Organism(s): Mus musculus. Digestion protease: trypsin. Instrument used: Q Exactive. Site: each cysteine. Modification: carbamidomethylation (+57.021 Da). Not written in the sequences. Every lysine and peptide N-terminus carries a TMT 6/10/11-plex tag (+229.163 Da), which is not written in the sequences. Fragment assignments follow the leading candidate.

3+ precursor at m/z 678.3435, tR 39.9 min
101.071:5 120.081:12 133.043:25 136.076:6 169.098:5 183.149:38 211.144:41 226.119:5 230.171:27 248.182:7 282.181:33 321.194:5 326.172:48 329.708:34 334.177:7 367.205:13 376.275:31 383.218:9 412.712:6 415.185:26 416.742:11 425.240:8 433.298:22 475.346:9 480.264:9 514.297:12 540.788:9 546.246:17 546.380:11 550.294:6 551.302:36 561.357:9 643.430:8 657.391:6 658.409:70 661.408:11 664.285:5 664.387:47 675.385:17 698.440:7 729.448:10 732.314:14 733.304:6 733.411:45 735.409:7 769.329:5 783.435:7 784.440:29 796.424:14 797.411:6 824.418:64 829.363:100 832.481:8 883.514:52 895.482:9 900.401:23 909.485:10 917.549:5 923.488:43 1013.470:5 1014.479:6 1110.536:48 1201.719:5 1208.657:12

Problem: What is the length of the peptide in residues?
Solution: 17 residues.

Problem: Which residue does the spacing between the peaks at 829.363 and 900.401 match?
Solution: Peak-to-peak difference 71.038; matches alanine (A), residue mass 71.037.

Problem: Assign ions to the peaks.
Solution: 133.043 C(cam) immonium; 136.076 Y immonium; 226.119 int. APG; 230.171 tag ion; 282.181 int. PLA; 415.185 y8++; 480.264 b2; 546.246 y5; 551.302 b3; 664.387 b4; 732.314 y7; 796.424 a5; 824.418 b5; 829.363 y8; 900.401 y9; 923.488 b6; 1110.536 y11

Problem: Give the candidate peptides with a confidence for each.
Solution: SYALCVPLAPGEGCGPR 0.99

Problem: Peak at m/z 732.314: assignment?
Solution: Ion: y7. m/z: 732.314. Corresponds to the last 7 residues (GEGCGPR), charge 1+.

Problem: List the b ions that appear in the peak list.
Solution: b2, b3, b4, b5 and b6.

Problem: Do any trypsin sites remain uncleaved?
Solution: Zero.